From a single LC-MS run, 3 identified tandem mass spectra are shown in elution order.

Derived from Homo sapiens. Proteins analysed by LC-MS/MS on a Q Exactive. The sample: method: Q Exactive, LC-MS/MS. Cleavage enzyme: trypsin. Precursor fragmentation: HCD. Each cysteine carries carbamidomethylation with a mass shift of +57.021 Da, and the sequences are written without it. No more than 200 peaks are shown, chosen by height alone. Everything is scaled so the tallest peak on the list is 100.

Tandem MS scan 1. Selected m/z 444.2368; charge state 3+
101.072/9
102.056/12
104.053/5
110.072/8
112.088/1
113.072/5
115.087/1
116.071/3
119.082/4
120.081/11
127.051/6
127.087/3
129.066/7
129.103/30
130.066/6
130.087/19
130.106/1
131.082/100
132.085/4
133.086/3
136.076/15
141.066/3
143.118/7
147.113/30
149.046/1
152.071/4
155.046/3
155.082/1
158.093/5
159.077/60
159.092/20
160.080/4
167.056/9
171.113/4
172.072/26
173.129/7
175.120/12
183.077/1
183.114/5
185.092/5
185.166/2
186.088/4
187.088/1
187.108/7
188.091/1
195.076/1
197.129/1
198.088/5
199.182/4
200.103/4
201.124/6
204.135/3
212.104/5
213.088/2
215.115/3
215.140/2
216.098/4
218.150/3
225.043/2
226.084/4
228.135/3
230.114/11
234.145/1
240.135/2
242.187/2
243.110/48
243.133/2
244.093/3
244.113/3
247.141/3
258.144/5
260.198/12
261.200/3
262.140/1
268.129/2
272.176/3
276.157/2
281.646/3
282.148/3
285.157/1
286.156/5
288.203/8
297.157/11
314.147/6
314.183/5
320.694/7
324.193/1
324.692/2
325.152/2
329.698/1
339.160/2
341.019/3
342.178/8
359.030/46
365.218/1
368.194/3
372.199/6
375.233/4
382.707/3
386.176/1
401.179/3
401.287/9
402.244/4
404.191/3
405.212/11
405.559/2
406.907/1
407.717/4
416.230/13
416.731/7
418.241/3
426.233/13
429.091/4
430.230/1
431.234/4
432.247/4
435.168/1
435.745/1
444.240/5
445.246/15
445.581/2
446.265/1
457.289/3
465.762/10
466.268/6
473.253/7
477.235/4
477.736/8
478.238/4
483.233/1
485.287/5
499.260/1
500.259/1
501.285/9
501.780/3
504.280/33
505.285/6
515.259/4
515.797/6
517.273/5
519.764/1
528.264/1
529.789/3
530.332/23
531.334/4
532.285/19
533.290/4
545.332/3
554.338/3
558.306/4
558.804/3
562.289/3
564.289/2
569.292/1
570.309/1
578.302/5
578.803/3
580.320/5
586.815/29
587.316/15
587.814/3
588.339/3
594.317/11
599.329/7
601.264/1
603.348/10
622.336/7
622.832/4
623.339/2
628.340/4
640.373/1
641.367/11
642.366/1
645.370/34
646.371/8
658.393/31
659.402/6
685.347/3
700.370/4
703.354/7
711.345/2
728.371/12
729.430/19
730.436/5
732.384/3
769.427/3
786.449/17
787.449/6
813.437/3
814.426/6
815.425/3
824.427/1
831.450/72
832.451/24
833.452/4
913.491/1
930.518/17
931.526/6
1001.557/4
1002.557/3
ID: SAGNAVWLNRDK
Certainty: near certain
Formula: C57H91N19O18
Monoisotopic mass: 1329.6789 Da
From protein: Tyrosine--tRNA ligase, mitochondrial (YARS2, Q9Y2Z4)
Taxon: Homo sapiens
Neutral mass: 1329.689 Da
Order not shown by the fragments: none
Peak labels:
  131.082 a2
  831.450 y6
  159.077 b2
  243.110 int(AGN)
  645.370 y5
  129.103 y1-H2O
  147.113 y1
  586.815 y10++
  172.072 int(GN)
  832.451 y6 M+1
  159.092 imm(W)
  130.087 y1-NH3
  532.285 y4
  930.518 y7
  587.316 y10++ M+1
  416.230 y6++
  465.762 y7++
  101.072 int(AG-CO)
  501.285 y8++
  646.371 y5 M+1
  342.178 int(GNAV)
  129.066 int(AG)
  143.118 int(AV-CO)
  416.731 y6++ M+1
  622.336 y11++
  814.426 y6-NH3
  314.147 int(AGNA)
  931.526 y7 M+1
  466.268 y7++ M+1
  578.302 y10-NH3++
  286.156 int(VW)
  198.088 b3-H2O
  158.093 int(NA-CO)
  314.183 y5-H2O++
  1001.557 y8
  171.113 int(AV)
  407.717 y6-NH3++
  558.306 y9++
  533.290 y4 M+1
  515.259 y4-NH3
  833.452 y6 M+2
  186.088 int(NA)
  628.340 y5-NH3
  216.098 b3
  132.085 a2 M+1
  160.080 b2 M+1
  228.135 int(LN)
  244.113 int(AGN) M+1
  587.814 y10++ M+2
  813.437 y6-H2O
  418.241 y3
  578.803 y10-NH3++ M+1
  141.066 b2-H2O
  401.179 b5
  815.425 y6-NH3 M+1
  558.804 y9++ M+1
  1002.557 y8 M+1
  112.088 imm(R-NH3)
  130.106 y1-H2O M+1
  913.491 y7-NH3
  285.157 int(NAV)
  262.140 y2

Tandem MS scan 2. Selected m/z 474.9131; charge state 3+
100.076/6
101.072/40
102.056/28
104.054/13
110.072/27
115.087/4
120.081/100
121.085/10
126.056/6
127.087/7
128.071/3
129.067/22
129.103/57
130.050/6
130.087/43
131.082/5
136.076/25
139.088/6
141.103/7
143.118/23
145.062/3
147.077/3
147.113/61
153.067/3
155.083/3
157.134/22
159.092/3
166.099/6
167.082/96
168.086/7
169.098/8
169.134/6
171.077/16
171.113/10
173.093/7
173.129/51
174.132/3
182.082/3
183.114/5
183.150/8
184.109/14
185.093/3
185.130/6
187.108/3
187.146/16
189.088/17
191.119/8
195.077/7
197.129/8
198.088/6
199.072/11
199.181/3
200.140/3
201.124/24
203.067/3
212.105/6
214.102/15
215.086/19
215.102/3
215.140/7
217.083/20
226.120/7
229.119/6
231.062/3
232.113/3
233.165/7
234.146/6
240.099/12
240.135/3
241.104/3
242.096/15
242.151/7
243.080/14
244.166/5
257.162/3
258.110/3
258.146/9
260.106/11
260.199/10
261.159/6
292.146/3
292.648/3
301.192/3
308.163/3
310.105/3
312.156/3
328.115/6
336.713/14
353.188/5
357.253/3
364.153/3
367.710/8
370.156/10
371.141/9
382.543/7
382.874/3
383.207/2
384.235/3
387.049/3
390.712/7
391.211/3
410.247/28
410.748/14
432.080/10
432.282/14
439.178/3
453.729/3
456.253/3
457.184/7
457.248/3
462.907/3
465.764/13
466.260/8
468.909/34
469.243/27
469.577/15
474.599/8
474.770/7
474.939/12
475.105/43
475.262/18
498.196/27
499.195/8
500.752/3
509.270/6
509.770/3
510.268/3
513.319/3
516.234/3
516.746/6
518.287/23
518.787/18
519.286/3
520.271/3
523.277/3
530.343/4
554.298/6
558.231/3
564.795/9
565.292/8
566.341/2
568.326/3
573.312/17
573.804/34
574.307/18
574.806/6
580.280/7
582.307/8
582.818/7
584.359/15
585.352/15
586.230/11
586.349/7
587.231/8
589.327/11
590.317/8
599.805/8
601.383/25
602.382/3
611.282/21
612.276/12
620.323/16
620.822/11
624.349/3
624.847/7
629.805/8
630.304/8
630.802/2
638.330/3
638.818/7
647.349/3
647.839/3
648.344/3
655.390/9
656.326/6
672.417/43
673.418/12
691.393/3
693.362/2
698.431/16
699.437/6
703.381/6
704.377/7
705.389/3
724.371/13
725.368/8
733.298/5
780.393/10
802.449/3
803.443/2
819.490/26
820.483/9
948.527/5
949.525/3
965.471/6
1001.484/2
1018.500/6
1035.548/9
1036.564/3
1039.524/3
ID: QMQSEFAARLNK
Certainty: near certain
Formula: C60H99N19O19S
Monoisotopic mass: 1421.7085 Da
From protein: Golgin subfamily A member 5 (GOLGA5, Q8TBA6)
Taxon: Homo sapiens
Neutral mass: 1421.717 Da
Order not shown by the fragments: R9-L10
Peak labels:
  120.081 imm(F)
  147.113 y1
  129.103 y1-H2O
  130.087 y1-NH3
  672.417 y6
  101.072 a1
  573.804 y10-NH3++
  468.909 parent-H2O+++
  102.056 imm(E)
  410.247 y7++
  469.243 parent-H2O+++ M+1
  819.490 y7
  601.383 y5
  518.287 y9++
  217.083 int(SE)
  574.307 y10-NH3++ M+1
  518.787 y9++ M+1
  573.312 y10-H2O++
  189.088 int(SE-CO)
  242.096 b2-H2O
  469.577 parent-H2O+++ M+2
  584.359 y5-NH3
  243.080 b2-NH3
  336.713 y6++
  410.748 y7++ M+1
  465.764 y8-H2O++
  104.054 imm(M)
  673.418 y6 M+1
  199.072 int(SE-H2O)
  260.106 b2
  586.230 b5-H2O
  121.085 imm(F) M+1
  370.156 b3-H2O
  655.390 y6-NH3
  1035.548 y9
  371.141 b3-NH3
  630.304 b11-NH3++
  587.231 b5-H2O M+1
  582.307 y10++
  629.805 b11-H2O++
  638.818 b11++
  457.184 b4-H2O
  261.159 y2
  574.806 y10-NH3++ M+2
  509.270 y9-H2O++
  948.527 y8
  131.082 y2++
  733.298 b6-H2O
  530.343 y4
  257.162 y4-NH3++
  949.525 y8 M+1
  802.449 y7-NH3
  647.839 y11++
  602.382 y5 M+1
  509.770 y9-H2O++ M+1
  301.192 y5++
  519.286 y9++ M+2
  364.153 int(SEF)
  648.344 y11++ M+1
  232.113 a2
  516.234 b9-H2O++
  513.319 y4-NH3
  384.235 int(RLN)
  510.268 y9-H2O++ M+2
  630.802 b11-NH3++ M+1

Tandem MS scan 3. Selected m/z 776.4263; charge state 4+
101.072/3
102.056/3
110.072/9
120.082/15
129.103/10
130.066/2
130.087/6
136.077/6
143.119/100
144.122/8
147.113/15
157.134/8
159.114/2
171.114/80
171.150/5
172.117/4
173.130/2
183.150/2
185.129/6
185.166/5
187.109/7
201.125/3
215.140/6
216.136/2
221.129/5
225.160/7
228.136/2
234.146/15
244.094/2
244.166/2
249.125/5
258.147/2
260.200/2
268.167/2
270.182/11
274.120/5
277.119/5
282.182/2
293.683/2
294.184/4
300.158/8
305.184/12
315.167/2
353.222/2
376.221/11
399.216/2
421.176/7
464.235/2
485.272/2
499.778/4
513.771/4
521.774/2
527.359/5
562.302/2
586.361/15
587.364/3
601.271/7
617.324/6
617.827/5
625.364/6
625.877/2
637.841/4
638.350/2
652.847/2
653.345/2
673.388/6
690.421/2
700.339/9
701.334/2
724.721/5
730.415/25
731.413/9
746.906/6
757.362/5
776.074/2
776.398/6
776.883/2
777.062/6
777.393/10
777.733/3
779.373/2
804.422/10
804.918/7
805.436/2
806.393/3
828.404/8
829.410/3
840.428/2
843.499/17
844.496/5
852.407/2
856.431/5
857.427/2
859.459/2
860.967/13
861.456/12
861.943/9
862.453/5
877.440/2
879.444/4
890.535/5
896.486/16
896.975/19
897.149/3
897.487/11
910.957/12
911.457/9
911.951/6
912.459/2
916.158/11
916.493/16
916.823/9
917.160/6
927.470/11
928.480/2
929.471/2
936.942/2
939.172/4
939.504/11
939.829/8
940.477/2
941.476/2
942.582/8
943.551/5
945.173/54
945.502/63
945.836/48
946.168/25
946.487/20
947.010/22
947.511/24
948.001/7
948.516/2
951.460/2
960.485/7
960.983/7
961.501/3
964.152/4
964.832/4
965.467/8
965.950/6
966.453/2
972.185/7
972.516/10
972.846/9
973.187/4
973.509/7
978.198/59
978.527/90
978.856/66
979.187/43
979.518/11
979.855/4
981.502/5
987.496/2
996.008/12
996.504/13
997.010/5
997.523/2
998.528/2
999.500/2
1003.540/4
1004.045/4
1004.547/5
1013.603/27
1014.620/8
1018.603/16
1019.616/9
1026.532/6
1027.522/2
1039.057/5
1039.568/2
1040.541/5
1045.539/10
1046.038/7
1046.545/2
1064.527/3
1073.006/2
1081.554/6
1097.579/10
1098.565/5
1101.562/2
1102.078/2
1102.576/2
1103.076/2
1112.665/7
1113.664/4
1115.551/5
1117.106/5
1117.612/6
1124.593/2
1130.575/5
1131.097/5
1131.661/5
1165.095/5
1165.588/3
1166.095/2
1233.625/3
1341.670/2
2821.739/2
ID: AVVSGNARN[Deamidated]GVALTALDQDHVAVLGSPLAASK
Certainty: very likely
Lower-ranked matches: AVVSGN[Deamidated]ARNGVALTALDQDHVAVLGSPLAASK [long shot]
The fragments leave the site open.
Formula: C133H224N40O45
Monoisotopic mass: 3101.6469 Da
From protein: Nucleolar protein 11 (NOL11, Q9H8H0)
Taxon: Homo sapiens
Neutral mass: 3101.676 Da
Order not shown by the fragments: A1-V2, N6-N9, Q18-D19, P27-L28
Peak labels under the best match:
  143.119 a2
  978.527 y30+++ M+1
  171.114 b2
  978.856 y30+++ M+2
  945.502 y29+++ M+1
  978.198 y30+++
  945.173 y29+++
  945.836 y29+++ M+2
  979.187 y30+++ M+3
  1013.603 y11
  946.168 y29+++ M+3
  730.415 y8
  947.511 y19++ M+1
  947.010 y19++
  843.499 y9
  896.486 y18++
  916.493 y28+++ M+1
  586.361 y6
  234.146 y2
  147.113 y1
  860.967 y17++
  996.504 b20++ M+1
  996.008 b20++
  861.456 b18-NH3++
  305.184 y3
  270.182 b3
  376.221 y4
  916.158 y28+++
  927.470 b10
  129.103 y1-H2O
  804.422 y16++
  1045.539 b21++
  1097.579 b12
  916.823 y28+++ M+2
  110.072 imm(H)
  731.413 y8 M+1
  144.122 a2 M+1
  300.158 int(ALD)
  942.582 y10
  157.134 int(AL-CO)
  187.109 int(VS)
  804.918 y16++ M+1
  1046.038 b21++ M+1
  1112.665 y12
  1026.532 b11
  130.087 y1-NH3
  917.160 y28+++ M+3
  1117.612 y23++ M+1
  215.140 int(LT)
  625.364 y13++
  185.129 int(AL)
  746.906 y15++
  673.388 y7
  1130.575 b23++
  1039.057 y21++
  844.496 y9 M+1
  997.010 b20++ M+2
  1117.106 y23++
  1004.547 y20++ M+2
  1113.664 y12 M+1
  172.117 b2 M+1
  513.771 b11++
  1004.045 y20++ M+1
  1003.540 y20++
  897.149 y27+++
  587.364 y6 M+1
  101.072 imm(Q)
  987.496 b20-NH3++
  1039.568 y21++ M+1
  1046.545 b21++ M+2
  258.147 int(LGS)
  928.480 b10 M+1
  353.222 int(PLAA)
  244.094 int(DQ)
  282.182 int(PLA)
  216.136 y2-H2O
  228.136 int(GVA)
  293.683 y6++
  159.114 int(VS-CO)
  464.235 b10++